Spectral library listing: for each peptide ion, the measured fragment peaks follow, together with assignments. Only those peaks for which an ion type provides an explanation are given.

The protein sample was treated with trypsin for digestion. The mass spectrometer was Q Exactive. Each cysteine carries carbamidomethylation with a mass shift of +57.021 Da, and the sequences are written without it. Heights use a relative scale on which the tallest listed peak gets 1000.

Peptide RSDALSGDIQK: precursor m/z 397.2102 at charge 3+
Mz: 101.071; h: 121; id: imm(Q) / Mz: 112.088; h: 150; id: imm(R-NH3) / Mz: 129.103; h: 961; id: y(1)-H2O / Mz: 130.086; h: 539; id: y(1)-NH3 / Mz: 147.113; h: 554; id: y(1) / Mz: 257.161; h: 112; id: y(2)-H2O / Mz: 258.144; h: 184; id: y(2)-NH3 / Mz: 275.173; h: 64; id: y(2) /
Mz: 359.169; h: 1000; id: b(3) / Mz: 402.209; h: 69; id: a(4) / Mz: 430.206; h: 664; id: b(4) / Mz: 543.287; h: 128; id: b(5)
Est. probability: 0.90

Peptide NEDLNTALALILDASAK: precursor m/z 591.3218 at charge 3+
Mz: 102.055; h: 116; id: imm(E) / Mz: 129.102; h: 364; id: y(1)-H2O / Mz: 130.086; h: 151; id: y(1)-NH3 / Mz: 147.113; h: 330; id: y(1) / Mz: 157.134; h: 286; id: int. AL-CO / Mz: 159.077; h: 45; id: int. AS / Mz: 185.129; h: 301; id: int. AL / Mz: 187.073; h: 67; id: int. DA /
Mz: 199.181; h: 453; id: int. LI-CO / Mz: 201.125; h: 96; id: y(2)-NH3 / Mz: 216.099; h: 396; id: a(2) / Mz: 218.150; h: 275; id: y(2) / Mz: 226.083; h: 86; id: b(2)-H2O / Mz: 227.175; h: 194; id: int. LI / Mz: 228.135; h: 90; id: int. LN / Mz: 229.118; h: 178; id: int. DL /
Mz: 244.094; h: 320; id: b(2) / Mz: 256.166; h: 45; id: int. ALA / Mz: 298.212; h: 162; id: int. LAL / Mz: 300.155; h: 87; id: int. LDA / Mz: 305.183; h: 374; id: y(3) / Mz: 311.174; h: 39; id: int. LNT-H2O / Mz: 329.183; h: 42; id: int. LNT / Mz: 342.203; h: 168; id: int. ILD /
Mz: 358.208; h: 65; id: y(4)-H2O / Mz: 359.120; h: 397; id: b(3) / Mz: 376.221; h: 613; id: y(4) / Mz: 387.189; h: 37; id: int. LDAS / Mz: 413.239; h: 76; id: int. ILDA / Mz: 491.245; h: 639; id: y(5) / Mz: 586.243; h: 60; id: b(5) / Mz: 604.330; h: 1000; id: y(6) /
Mz: 669.287; h: 117; id: b(6)-H2O / Mz: 687.291; h: 115; id: b(6) / Mz: 717.418; h: 879; id: y(7) / Mz: 740.320; h: 110; id: b(7)-H2O / Mz: 741.304; h: 89; id: b(7)-NH3 / Mz: 758.333; h: 104; id: b(7) / Mz: 830.503; h: 311; id: y(8) / Mz: 901.537; h: 164; id: y(9) /
Mz: 1014.627; h: 87; id: y(10)
Est. probability: 0.99